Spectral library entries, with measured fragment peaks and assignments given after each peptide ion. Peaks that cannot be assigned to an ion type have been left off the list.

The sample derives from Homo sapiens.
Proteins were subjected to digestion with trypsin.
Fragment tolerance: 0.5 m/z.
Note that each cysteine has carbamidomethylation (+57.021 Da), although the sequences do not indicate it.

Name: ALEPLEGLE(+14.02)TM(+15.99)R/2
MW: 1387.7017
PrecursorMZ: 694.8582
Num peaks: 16
423.34 4 y3
538.44 100 y9^2
566.38 12 y4
602.89 18 y10^2
653.39 18 b6
685.97 15 precursor-18^2
736.24 23 y6
823.38 3 b8
824.35 2 b8 isotope
865.16 9 y7
866.05 3 y7 isotope
960.36 8 y8-18
966.29 5 b9
1067.47 8 b10
1075.57 50 y9
1076.59 12 y9 isotope
Confidence: high, 90%